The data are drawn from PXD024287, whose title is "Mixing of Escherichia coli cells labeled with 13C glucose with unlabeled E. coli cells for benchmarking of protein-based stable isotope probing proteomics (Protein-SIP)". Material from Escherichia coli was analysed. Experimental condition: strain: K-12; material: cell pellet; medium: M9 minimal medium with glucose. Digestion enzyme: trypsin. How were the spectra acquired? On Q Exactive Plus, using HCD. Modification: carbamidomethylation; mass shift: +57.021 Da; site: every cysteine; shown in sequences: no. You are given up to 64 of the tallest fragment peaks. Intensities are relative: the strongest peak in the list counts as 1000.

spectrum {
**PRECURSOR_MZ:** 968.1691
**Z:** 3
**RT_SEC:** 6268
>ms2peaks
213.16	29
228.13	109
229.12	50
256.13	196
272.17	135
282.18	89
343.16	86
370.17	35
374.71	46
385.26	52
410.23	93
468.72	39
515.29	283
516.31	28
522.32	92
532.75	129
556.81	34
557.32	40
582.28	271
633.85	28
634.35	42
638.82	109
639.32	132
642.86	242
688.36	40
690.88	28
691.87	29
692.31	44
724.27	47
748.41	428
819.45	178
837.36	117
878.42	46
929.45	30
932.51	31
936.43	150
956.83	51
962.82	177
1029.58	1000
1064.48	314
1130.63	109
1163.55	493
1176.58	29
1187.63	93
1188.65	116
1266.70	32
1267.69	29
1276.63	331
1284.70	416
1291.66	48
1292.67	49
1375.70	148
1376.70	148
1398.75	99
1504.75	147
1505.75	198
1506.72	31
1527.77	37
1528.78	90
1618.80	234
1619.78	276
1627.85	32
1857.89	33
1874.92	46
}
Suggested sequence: CQ(-17.03)TVDHLVQVIVENPGTPIAPEHLPR
Match probability: 70%
Measured neutral mass: 2901.485 Da
Assignments: 1029.58: y9+, 1163.55: b10+, 748.41: y6+, 1284.70: y12+, 1276.63: b11+, 1064.48: b9+, 515.29: y9++, 582.28: b10++, 642.86: y12++, 1618.80: b14+, 1505.75: b13+ M+1, 256.13: internal-PGT, 819.45: y7+, 936.43: b8+, 1375.70: b12+, 1376.70: b12+ M+1, 1504.75: b13+, 272.17: y2+, 639.32: b11++ M+1, 532.75: b9++, 837.36: b7+, 228.13: internal-VQ, 638.82: b11++, 1130.63: y10+, 1398.75: y13+, 410.23: y7++, 522.32: y4+, 282.18: internal-PIA, 343.16: internal-VEN, 385.26: y3+, 229.12: internal-VE, 724.27: b6+, 878.42: b16-NH3++, 374.71: y6++, 634.35: y12-NH3++, 557.32: y10-H2O++ M+1, 688.36: b12++, 468.72: b8++, 1527.77: y14+, 370.17: internal-NPGT, 556.81: y10-H2O++, 1266.70: y12-H2O+, 1267.69: y12-NH3+, 213.16: internal-LV, 633.85: y12-H2O++, 690.88: y13-H2O++